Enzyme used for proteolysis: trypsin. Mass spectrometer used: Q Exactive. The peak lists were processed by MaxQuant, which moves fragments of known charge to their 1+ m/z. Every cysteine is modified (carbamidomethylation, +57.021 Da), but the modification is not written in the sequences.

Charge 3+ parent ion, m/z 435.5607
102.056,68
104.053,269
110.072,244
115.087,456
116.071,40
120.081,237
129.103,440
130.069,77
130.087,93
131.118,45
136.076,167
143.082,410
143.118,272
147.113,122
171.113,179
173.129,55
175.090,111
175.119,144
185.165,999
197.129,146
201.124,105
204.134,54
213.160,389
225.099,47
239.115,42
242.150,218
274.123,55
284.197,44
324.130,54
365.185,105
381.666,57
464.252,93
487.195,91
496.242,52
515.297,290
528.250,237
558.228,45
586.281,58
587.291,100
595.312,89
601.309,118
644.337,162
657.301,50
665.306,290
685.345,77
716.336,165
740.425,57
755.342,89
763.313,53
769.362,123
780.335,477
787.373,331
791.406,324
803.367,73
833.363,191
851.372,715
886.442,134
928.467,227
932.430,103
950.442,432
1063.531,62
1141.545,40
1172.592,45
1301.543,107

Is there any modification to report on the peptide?
Yes, the peptide is modified: deamidation on N7 and oxidation on M11.

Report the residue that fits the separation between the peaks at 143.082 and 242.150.
Subtraction gives 99.068, which matches the residue mass of valine (V) (99.068).

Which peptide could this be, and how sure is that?
AAVIVAN[+0.9840]HYAM[+15.9949]K [99%]

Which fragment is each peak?
Imm-M 104.053
Imm-H 110.072
a2 115.087
y1-18 129.103
y1-17 130.087
Imm-Y 136.076
b2 143.082
y1 147.113
b3 242.150
internal AVI 284.197
internal AN[+0.9840]H 324.130
y3 365.185
y4-64 464.252
internal AN[+0.9840]HY 487.195
y4 528.250
y5-64 601.309
y5 665.306
y6-64 716.336
y6-17 763.313
y6 780.335
y7-64 787.373
y7 851.372
y8-64 886.442
y8 950.442
y9 1063.531
b11-17 1141.545

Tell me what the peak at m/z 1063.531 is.
Ion y9 is the peak at m/z 1063.531: the last 9 residues (IVANHYAMK), charge 1+.

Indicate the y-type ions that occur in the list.
y1, y3, y4, y5, y6, y7, y8 and y9.